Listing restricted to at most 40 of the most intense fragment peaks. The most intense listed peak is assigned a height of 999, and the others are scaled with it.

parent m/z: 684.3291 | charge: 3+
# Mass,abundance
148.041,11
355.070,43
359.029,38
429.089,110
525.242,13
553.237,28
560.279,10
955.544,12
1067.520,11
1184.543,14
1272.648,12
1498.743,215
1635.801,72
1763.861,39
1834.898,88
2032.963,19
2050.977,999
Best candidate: SEAGAHPEGMEGATRPGLQR
Confidence: probable, 90%
Modifications: none | Formula: C83H135N29O30S | Matched intensity: 85% | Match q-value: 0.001 | Protein: S-geranylgeranyl-glutathione receptor P2RY8 (P2RY8, Q86VZ1) | Organism: Homo sapiens | Stretches of unproven order: S1-E2, G4-A5, P7-E8, G9-E11, G12-R20
Peaks accounted for:
955.544 y9+
1272.648 y12+
1498.743 y14+
1635.801 y15+
1763.861 y17+
1834.898 y18+
553.237 b6+
525.242 a6+
2050.977 p+

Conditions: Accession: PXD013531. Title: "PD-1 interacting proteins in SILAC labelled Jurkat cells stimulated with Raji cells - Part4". Organism of origin: Homo sapiens. Sample conditions: strain: Jurkat T cells with heavy-labelled Raji B cells; material: PD-1-OST affinity-purified complexes from cell lysate; extract: Strep-Tactin affinity purification. Peptides were produced with trypsin as the protease. Spectra from Orbitrap Fusion Lumos. Processing: isotope clusters collapsed and converted to charge 1; other peaks left as measured.